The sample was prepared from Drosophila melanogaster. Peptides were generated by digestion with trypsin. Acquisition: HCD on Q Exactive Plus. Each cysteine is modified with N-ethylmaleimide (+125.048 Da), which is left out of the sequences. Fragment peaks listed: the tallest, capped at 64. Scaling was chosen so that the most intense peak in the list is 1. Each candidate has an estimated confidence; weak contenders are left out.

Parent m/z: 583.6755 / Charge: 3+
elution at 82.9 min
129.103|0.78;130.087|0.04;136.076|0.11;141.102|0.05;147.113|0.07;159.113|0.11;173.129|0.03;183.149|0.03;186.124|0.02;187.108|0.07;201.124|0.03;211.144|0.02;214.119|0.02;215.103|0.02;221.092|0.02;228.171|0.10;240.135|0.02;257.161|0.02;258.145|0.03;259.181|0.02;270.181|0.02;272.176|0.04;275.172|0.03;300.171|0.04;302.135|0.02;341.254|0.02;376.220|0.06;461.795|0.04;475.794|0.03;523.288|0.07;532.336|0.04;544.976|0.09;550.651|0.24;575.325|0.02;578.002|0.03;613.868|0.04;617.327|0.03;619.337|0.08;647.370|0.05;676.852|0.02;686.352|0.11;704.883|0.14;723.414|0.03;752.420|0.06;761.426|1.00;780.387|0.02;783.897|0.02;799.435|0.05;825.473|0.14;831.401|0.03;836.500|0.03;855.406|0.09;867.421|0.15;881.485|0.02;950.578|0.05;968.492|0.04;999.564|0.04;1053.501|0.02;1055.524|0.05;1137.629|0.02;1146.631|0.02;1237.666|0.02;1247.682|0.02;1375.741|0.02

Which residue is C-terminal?
K = lysine.

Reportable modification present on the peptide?
No, none to report.

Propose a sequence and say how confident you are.
VKIDRPAGIIYFTQK
ID confidence: confident, 99%
Other possibilities: n/a

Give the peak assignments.
y1 147.113, y2 275.172, y3 376.220, y4 523.288, y5 686.352, y6 799.435, y10 1137.629, y11^2 647.370, y12^2 704.883, y13^2 761.426, y14^2 825.473, y14^3 550.651, b2 228.171, b3 341.254, b9 950.578, b9^2 475.794, b10^2 532.336, b11^2 613.868, y1-H2O 129.103, y1-NH3 130.087, y2-H2O 257.161, y2-NH3 258.145, y13-H2O^2 752.420, b2-NH3 211.144, p-NH3^3 578.002, Y immonium 136.076